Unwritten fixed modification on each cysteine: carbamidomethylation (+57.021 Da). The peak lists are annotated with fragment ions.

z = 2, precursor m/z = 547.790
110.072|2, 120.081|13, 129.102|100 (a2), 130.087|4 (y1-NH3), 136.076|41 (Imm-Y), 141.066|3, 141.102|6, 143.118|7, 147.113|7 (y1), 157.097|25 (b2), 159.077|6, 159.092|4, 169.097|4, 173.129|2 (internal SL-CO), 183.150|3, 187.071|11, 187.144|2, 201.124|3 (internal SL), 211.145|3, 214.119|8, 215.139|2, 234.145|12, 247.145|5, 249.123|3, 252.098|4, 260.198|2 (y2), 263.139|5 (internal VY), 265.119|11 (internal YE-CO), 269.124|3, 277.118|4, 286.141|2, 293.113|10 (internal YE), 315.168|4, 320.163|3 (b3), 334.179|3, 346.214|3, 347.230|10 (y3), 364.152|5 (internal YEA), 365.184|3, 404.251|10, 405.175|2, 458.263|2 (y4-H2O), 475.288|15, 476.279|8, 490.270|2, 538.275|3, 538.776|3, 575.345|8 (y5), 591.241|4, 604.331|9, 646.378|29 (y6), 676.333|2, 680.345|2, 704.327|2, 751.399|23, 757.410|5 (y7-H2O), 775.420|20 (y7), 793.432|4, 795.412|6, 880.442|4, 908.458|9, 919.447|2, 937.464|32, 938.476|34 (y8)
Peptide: GVYEAVESLK (firm, 99%)
PTMs: none | Matched intensity: 55% | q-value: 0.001 | Source protein: Isocitrate dehydrogenase [NAD] subunit 1, mitochondrial (IDH1, P28834) | Taxon: Saccharomyces cerevisiae | Observed mass: 1093.565 Da

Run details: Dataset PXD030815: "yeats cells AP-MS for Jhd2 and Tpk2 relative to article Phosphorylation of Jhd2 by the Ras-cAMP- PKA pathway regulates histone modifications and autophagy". In terms of species, the sample is from Saccharomyces cerevisiae. Sample conditions: material: affinity-purified protein complexes from cell lysate; medium: YPD rich medium; time: grown to OD600 1.0; extract: anti-FLAG or IgG bead affinity purification, on-bead trypsin digest. The digesting enzyme was trypsin. The measurements used Q Exactive HF as the mass spectrometer and HCD for fragmentation.